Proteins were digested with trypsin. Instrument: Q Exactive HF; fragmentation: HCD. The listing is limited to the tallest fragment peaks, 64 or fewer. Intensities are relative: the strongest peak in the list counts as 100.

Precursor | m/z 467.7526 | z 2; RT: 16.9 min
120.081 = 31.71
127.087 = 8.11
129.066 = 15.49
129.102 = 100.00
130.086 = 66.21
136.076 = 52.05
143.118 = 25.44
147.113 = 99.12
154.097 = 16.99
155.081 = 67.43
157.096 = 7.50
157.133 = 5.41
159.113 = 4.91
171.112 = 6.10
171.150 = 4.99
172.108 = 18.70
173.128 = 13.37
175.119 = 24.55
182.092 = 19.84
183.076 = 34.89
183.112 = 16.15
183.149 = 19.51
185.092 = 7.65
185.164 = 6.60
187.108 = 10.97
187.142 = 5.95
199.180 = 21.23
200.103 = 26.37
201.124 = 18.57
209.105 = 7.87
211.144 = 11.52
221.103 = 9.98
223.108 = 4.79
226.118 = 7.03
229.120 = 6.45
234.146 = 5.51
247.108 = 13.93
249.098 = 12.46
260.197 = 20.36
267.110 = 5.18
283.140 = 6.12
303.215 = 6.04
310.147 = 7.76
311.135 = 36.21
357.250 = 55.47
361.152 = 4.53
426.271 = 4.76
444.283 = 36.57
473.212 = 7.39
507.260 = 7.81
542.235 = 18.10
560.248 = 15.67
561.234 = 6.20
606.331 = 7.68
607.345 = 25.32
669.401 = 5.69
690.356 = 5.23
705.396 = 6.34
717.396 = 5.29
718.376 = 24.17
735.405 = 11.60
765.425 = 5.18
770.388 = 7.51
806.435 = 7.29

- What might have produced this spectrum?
  QAQYSPLK 99%

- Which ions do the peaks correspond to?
  147.113 is y1, 260.197 is y2, 357.250 is y3, 444.283 is y4, 607.345 is y5, 735.405 is y6, 806.435 is y7, 200.103 is b2, 129.102 is y1-18, 130.086 is y1-17, 426.271 is y4-18, 717.396 is y6-18, 718.376 is y6-17, 182.092 is b2-18, 183.076 is b2-17, 310.147 is b3-18, 311.135 is b3-17, 473.212 is b4-18, 560.248 is b5-18, 561.234 is b5-17, 770.388 is b7-18, 172.108 is a2, 157.096 is internal SP-28, 183.149 is internal PL-28, 185.092 is internal SP, 211.144 is internal PL, 136.076 is Imm-Y

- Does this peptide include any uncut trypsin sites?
  It has none.